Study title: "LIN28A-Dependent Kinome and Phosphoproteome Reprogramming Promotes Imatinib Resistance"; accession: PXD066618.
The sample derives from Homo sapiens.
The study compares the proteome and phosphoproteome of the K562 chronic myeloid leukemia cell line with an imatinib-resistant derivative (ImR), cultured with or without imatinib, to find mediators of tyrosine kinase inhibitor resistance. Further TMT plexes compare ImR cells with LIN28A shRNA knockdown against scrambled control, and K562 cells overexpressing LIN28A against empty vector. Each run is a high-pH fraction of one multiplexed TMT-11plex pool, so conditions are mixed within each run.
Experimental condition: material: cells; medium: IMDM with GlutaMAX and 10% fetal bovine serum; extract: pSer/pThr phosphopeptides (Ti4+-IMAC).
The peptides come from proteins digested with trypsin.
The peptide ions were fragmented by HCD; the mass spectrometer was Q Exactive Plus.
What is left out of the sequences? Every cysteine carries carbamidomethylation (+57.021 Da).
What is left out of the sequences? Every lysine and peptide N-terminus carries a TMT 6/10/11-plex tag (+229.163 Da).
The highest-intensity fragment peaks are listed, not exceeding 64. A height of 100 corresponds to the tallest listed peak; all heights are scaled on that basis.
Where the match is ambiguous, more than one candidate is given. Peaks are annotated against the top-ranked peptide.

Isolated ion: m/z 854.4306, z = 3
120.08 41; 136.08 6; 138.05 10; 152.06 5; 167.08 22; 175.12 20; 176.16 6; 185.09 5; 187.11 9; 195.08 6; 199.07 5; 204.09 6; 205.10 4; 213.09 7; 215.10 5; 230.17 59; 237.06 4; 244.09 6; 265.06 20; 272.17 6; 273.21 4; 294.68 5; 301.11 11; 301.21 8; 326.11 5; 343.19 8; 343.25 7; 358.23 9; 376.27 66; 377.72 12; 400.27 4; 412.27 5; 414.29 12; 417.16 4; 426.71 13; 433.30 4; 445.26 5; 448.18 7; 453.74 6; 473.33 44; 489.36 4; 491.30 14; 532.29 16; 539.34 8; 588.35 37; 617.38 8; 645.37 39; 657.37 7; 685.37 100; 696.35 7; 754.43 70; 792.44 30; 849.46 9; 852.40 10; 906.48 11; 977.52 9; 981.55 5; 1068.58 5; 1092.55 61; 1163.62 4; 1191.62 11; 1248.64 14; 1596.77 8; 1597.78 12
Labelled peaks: [(376.27, "y1+ +K"), (491.30, "y2+ +D"), (588.35, "y3+ +P"), (294.68, "y3++"), (852.40, "y5+ +PS[+79.9663]"), (426.71, "y5++"), (358.23, "b1+ +Q"), (445.26, "b2+ +S"), (532.29, "b3+ +S"), (645.37, "b4+ +I"), (792.44, "b5+ +F"), (849.46, "b6+ +G"), (906.48, "b7+ +G"), (977.52, "b8+ +A"), (1092.55, "b9+ +D"), (1191.62, "b10+ +V"), (1248.64, "b11+ +G"), (1596.77, "b15+"), (657.37, "y4-H3PO4+"), (754.43, "y5-H3PO4+"), (377.72, "y5-H3PO4++"), (981.55, "y8-H3PO4+"), (1068.58, "y9-H3PO4+"), (617.38, "a4+"), (1163.62, "a10+"), (185.09, "PD-CO internal"), (187.11, "DV-CO internal"), (205.10, "FG internal"), (213.09, "PD internal"), (215.10, "DV internal"), (237.06, "PS[+79.9663]-CO internal"), (244.09, "GAD internal"), (265.06, "PS[+79.9663] internal"), (301.11, "GGAD internal"), (120.08, "immonium F"), (230.17, "whole tag"), (1597.78, "b15+ isotope")]
Potential peptides:
#1 QSSIFGGADVGFSGGIPS[+79.9663]PDK [99%]
Chemical formula: C105[13C]8H176N25[15N]2O38P; Precursor error: +3.3 ppm; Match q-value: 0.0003; Protein: UV radiation resistance-associated gene protein (UVRAG, Q9P2Y5); Protein's organism: Homo sapiens